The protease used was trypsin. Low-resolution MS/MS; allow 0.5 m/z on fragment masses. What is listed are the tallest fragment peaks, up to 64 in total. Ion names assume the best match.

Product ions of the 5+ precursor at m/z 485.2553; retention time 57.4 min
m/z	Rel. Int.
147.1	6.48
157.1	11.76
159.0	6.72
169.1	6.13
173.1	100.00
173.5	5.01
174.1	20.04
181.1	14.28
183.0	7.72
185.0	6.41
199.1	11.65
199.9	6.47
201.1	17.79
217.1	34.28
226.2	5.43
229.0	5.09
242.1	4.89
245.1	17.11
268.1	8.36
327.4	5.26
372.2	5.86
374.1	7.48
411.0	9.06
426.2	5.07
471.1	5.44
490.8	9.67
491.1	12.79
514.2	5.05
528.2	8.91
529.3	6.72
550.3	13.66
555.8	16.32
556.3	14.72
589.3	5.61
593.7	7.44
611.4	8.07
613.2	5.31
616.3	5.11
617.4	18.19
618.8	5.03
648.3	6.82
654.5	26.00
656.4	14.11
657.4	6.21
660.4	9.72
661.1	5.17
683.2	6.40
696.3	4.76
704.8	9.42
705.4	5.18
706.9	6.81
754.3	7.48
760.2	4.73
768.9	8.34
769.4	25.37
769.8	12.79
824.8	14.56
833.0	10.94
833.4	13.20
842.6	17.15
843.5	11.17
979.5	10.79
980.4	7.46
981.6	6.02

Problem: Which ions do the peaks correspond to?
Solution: y1 147.1; y3 372.2; y4 528.2; y5 656.4; y6 842.6; y7 979.5; y11^2 704.8; y12^2 769.4; y13^2 833.4; y13^3 555.8; b2 201.1; b2-H2O 183.0; a2 173.1; y15^3 or a6 617.4; W immonium 159.0; y5+i 657.4; y6+i 843.5; y7+i 980.4

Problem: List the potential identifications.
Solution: SLDEEAIKENNSIHWKRPQK (99%)

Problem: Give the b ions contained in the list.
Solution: b2.

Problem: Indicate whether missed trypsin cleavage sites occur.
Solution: Number missed: 2, directly after K8 and K16.

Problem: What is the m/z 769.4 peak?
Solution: At m/z 769.4: y12^2, corresponding to the last 12 residues (ENNSIHWKRPQK), charge 2+.

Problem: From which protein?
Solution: Murinoglobulin-1 (Mug1, P28665), residues 1171 to 1190 (not unique: other genes encoding it, 1).